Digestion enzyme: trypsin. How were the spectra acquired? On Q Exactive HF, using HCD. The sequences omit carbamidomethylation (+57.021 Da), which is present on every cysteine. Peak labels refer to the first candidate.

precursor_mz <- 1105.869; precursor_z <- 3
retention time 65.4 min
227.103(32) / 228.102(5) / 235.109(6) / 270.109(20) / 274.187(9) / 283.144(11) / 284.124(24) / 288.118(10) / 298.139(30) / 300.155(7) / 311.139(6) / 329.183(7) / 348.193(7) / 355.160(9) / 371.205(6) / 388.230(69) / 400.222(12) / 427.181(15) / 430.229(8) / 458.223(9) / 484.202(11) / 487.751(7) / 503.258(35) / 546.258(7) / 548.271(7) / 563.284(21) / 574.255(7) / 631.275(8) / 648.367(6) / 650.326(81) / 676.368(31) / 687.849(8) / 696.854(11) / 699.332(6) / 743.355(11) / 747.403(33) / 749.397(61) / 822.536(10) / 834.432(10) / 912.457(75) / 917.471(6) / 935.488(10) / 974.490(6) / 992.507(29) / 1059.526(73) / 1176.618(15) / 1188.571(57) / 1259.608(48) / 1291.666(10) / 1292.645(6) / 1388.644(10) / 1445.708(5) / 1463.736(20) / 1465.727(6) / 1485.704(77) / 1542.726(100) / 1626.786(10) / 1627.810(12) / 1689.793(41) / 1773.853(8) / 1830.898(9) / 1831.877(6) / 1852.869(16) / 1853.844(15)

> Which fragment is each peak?
274.187 is y2, 388.230 is y3, 503.258 is y4, 650.326 is y5, 749.397 is y6, 912.457 is y7, 1059.526 is y8, 1188.571 is y9, 1259.608 is y10, 1388.644 is y11, 1485.704 is y12, 743.355 is y12++, 1542.726 is y13, 1689.793 is y14, 1852.869 is y15, 329.183 is b3, 400.222 is b4, 563.284 is b5, 676.368 is b6, 747.403 is b7, 834.432 is b8, 935.488 is b9, 992.507 is b10, 1176.618 is b12, 1291.666 is b13, 696.854 is b14++, 1463.736 is b15, 1830.898 is b18, 371.205 is y3-NH3, 546.258 is b5-NH3, 917.471 is b9-H2O, 974.490 is b10-H2O, 487.751 is b10-H2O++, 687.849 is b14-H2O++, 648.367 is a6, 227.103 is int. PE, 235.109 is int. AY, 270.109 is int. ADT-H2O, 283.144 is int. YF-CO, 284.124 is int. GPE, 288.118 is int. ADT, 298.139 is int. PEA, 300.155 is int. IAD, 311.139 is int. YF, 348.193 is int. AYL, 355.160 is int. GPEA, 427.181 is int. PEAE, 574.255 is int. PEAEF

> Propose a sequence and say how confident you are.
KAEAYLASTGIADTAYFGPEAEFYVFDNVR - very high

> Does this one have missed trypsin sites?
Yes; the enzyme missed 1, after K1.

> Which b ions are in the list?
b3, b4, b5, b6, b7, b8, b9, b10, b12, b13, b14, b15 and b18.

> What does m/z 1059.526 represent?
The peak at m/z 1059.526 is the ion y8, which here means the last 8 residues (FYVFDNVR), charge 1+.